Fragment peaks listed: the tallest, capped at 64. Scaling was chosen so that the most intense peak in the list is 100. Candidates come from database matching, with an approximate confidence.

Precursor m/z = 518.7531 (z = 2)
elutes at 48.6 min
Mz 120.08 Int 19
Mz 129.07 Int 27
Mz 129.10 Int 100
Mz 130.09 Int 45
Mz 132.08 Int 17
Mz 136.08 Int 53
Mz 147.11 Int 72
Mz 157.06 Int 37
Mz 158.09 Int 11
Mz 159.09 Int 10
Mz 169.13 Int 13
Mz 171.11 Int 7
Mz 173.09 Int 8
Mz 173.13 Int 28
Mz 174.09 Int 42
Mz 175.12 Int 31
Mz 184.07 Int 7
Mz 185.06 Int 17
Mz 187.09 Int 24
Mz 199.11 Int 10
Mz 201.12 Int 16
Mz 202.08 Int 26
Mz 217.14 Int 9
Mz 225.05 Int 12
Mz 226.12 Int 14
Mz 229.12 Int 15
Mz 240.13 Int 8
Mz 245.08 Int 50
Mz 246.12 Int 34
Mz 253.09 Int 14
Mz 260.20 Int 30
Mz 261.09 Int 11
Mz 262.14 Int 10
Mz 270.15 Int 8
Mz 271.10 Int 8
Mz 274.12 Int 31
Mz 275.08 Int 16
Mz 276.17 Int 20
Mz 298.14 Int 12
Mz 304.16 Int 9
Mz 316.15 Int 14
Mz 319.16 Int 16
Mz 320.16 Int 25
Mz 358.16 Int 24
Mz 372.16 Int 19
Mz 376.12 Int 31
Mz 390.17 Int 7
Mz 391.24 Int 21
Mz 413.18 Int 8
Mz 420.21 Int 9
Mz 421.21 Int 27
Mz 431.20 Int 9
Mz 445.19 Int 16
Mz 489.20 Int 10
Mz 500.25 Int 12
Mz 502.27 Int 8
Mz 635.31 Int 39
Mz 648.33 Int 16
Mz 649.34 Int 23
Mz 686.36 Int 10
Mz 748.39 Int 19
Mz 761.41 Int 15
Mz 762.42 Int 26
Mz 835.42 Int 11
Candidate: NSSLDEMIK
Confidence in the match: 99%
Close rivals: none found
Modifications: none | Molecular formula: C42H73N11O17S | Explained intensity: 41% | Cleavages seen: 6 of 8 | Protein match: Modulator of DNA gyrase family protein (TDE_1309, Q73N47) | Protein positions: 367-375 | Protein's organism: Treponema denticola | Residues whose order the peaks leave open: N1-S2, D5-E6
Peaks accounted for:
147.11  y1
260.20  y2
391.24  y3
635.31  y5
748.39  y6
835.42  y7
202.08  b2
129.10  y1-H2O
130.09  y1-NH3
502.27  y4-H2O
184.07  b2-H2O
185.06  b2-NH3
271.10  b3-H2O
174.09  a2
298.14  SLD-H2O internal
316.15  SLD internal
358.16  LDE internal
376.12  DEM internal
445.19  SLDE internal
489.20  LDEM internal

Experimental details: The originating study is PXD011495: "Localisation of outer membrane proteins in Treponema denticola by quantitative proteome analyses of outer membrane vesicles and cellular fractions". Sample source (organism): Treponema denticola ATCC 35405. Sample conditions: strain: ATCC 35405. Cleavage enzyme: trypsin. Instrument used: Q Exactive. Fragmentation used: HCD.